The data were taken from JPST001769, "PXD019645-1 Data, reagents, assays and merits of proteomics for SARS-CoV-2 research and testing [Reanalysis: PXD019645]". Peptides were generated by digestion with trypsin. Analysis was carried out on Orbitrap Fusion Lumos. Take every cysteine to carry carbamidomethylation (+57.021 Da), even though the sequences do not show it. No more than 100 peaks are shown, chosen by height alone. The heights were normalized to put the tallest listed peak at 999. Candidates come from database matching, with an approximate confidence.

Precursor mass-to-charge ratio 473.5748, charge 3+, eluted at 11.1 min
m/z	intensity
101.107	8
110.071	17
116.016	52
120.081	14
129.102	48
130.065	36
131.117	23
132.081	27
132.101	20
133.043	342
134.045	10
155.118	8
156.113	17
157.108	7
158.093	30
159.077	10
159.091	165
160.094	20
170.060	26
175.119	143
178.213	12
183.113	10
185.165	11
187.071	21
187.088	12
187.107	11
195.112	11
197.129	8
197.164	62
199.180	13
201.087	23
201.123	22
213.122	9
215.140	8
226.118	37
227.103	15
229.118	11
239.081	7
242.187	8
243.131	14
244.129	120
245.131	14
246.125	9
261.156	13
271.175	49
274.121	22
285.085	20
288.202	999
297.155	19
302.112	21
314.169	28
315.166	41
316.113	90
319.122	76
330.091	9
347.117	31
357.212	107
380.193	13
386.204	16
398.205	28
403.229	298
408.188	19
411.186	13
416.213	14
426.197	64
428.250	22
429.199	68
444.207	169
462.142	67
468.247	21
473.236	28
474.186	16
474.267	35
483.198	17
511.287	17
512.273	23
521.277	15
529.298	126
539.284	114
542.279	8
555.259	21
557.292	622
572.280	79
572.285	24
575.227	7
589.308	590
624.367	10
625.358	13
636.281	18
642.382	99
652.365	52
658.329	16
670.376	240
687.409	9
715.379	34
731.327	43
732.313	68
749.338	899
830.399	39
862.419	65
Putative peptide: KDAELLCWDLR - secure, 99%
Precursor error: +0.1 ppm
Intensity explained: 85%
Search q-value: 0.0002
Neutral mass: 1417.703 Da
Order not fixed by the main ion series: K1-D2
Assigned peaks: y2 = 288.20 | y5 = 749.34 | b5 = 557.29 | y4 = 589.31 | imm C(cam) = 133.04 | y3 = 403.23 | b6 = 670.38 | b4 = 444.21 | imm W = 159.09 | y1 = 175.12 | a5 = 529.30 | b2 = 244.13 | b5-H2O = 539.28 | a6 = 642.38 | int. DAE = 316.11 | y4-NH3 = 572.28 | int. CW-CO = 319.12 | y5-NH3 = 732.31 | int. DAEL = 429.20 | int. CWD = 462.14 | y6 = 862.42 | b4-H2O = 426.20 | b6-H2O = 652.37 | y2-NH3 = 271.18 | y5-H2O = 731.33 | b3 = 315.17 | b7 = 830.40 | b2-H2O = 226.12 | int. CW = 347.12 | y1-NH3 = 158.09 | int. AEL = 314.17 | int. AE = 201.09 | int. DL-CO = 201.12 | int. LC = 274.12 | int. WD = 302.11 | int. DA = 187.07 | imm W M+1 = 160.09 | b3-H2O = 297.16 | y3-NH3 = 386.20 | b2-NH3 = 227.10 | b2 M+1 = 245.13 | a4 = 416.21 | int. DL = 229.12 | imm C(cam) M+1 = 134.05 | int. DA-CO = 159.08 | int. LC-CO = 246.13 | a1 = 101.11 | int. LCWD = 575.23 | y1-H2O = 157.11